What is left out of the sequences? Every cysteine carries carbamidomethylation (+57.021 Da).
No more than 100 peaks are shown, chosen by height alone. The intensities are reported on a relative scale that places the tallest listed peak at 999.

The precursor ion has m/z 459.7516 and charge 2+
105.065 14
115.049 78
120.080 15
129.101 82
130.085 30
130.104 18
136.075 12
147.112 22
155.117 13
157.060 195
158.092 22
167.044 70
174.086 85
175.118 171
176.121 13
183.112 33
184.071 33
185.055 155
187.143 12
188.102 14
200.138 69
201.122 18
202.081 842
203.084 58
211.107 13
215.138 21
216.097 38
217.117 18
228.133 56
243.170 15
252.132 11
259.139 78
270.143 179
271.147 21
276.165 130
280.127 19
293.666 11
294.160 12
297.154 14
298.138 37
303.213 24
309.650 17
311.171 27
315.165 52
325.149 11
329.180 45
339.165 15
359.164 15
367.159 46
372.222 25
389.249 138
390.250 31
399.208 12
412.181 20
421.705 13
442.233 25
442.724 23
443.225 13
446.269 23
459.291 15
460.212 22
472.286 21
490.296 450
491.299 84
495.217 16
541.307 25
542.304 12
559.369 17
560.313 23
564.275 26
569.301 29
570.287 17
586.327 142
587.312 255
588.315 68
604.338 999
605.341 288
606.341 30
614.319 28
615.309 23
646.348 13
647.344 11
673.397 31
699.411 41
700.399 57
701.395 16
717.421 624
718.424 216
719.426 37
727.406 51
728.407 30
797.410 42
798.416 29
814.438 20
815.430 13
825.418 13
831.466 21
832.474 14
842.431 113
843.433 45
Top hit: SNINTLTR
How sure: 99%
Other candidates: none
Share of listed intensity explained: 76%
Backbone bonds with an ion: 7 of 7
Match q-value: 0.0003
Order taken from the database: none
Fragment assignments: y1-NH3 at 158.09, a2 at 174.09, y1 at 175.12, y1 M+1 at 176.12, b2-H2O at 184.07, b2-NH3 at 185.06, internal TL-CO at 187.14, internal NT-CO at 188.10, internal NI-CO at 200.14, b2 at 202.08, b2 M+1 at 203.08, internal TL at 215.14, internal NT at 216.10, internal NI at 228.13, y2-NH3 at 259.14, y2 at 276.17, y5-H2O(2+) at 293.67, y5-NH3(2+) at 294.16, b3-H2O at 297.15, b3-NH3 at 298.14, internal INT-H2O at 311.17, b3 at 315.17, internal INT at 329.18, y3-NH3 at 372.22, y3 at 389.25, y3 M+1 at 390.25, b4-NH3 at 412.18, internal NINT at 443.23, y4-H2O at 472.29, y4 at 490.30, y4 M+1 at 491.30, y5-H2O at 586.33, y5-NH3 at 587.31, y5-NH3 M+1 at 588.32, y5 at 604.34, y5 M+1 at 605.34, y5 M+2 at 606.34, y6-H2O at 699.41, y6-NH3 at 700.40, y6 at 717.42, y6 M+1 at 718.42, y6 M+2 at 719.43, y7-NH3 at 814.44, y7 at 831.47, y7 M+1 at 832.47

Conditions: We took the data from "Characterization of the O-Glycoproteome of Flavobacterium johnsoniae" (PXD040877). The sample was sourced from Flavobacterium johnsoniae UW101. The sample: strain: UW101; material: soluble fraction; extract: SDS-PAGE gel bands, trypsin digest. The digestion used trypsin. Instrument = Orbitrap Fusion Lumos.